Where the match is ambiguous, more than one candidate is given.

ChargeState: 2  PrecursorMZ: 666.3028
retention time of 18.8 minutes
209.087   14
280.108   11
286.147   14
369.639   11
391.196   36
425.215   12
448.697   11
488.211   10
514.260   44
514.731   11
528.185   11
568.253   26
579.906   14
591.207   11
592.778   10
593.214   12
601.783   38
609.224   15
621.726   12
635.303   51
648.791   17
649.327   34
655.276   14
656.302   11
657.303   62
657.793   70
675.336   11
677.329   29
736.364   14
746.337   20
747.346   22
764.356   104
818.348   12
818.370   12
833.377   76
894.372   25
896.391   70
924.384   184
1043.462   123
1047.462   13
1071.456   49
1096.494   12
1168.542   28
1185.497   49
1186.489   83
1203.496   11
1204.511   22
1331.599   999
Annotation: 568.253 y4, 818.348 y6, 601.783 y9++, 286.147 b2, 514.260 b4, 677.329 b5, 764.356 b6, 924.384 b7, 1071.456 b8, 1185.497 b9, 391.196 y3-NH3, 514.731 y8-H2O++, 592.778 y9-H2O++, 746.337 b6-H2O, 649.327 a5, 736.364 a6, 896.391 a7, 1043.462 a8, 657.303 parent-H2O++, 657.793 parent-NH3++, 1331.599 parent
Ranked matches:
  ERVEYSC(cam)FNK | 0.99
Mods: carbamidomethylation on C7
Molecular formula: C57H86N16O19S
Theoretical neutral mass: 1330.5976 Da
Error: -4.9 ppm
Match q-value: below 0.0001
Neutral mass: 1330.591 Da
Residues the ladder does not order: V3-E4

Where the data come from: Proteins were cut into peptides with trypsin. For these measurements the instrument was timsTOF Pro.